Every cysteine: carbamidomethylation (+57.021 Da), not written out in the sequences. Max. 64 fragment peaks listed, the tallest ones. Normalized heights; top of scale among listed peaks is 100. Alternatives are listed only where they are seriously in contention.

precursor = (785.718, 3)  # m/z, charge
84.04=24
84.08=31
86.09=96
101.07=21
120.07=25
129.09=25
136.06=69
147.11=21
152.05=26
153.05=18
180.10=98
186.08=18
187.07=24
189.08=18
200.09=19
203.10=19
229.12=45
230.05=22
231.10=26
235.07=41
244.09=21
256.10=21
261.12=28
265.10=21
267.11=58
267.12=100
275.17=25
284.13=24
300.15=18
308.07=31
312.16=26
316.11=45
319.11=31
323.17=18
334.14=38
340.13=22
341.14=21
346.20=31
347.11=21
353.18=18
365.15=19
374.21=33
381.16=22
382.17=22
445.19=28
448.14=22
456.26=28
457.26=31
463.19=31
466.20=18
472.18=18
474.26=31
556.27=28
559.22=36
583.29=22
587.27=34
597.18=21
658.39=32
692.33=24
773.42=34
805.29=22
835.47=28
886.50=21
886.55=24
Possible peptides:
1) IIM[Oxidation]CSAMGQQSM[Oxidation]VIDAIQAGAK (confidence 55%)
2) IIMCSAM[Oxidation]GQQSM[Oxidation]VIDAIQAGAK (confidence 20%)
3) IIM[Oxidation]CSAM[Oxidation]GQQSMVIDAIQAGAK (confidence 15%)
The peaks do not settle the modification site.
Measured neutral mass: 2354.132 Da
Peak labels, assuming the first: 275.17 [y(3)], 346.20 [y(4)], 474.26 [y(5)], 658.39 [y(7)], 773.42 [y(8)], 886.50 [y(9)], 374.21 [b(3)], 101.07 [y(2)-NH3++]

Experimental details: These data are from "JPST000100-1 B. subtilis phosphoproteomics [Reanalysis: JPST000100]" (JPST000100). Organism of origin: Bacillus subtilis. Sample details: extract: phosphopeptide enrichment. Proteolysis: trypsin. Source instrument: TripleTOF 5600.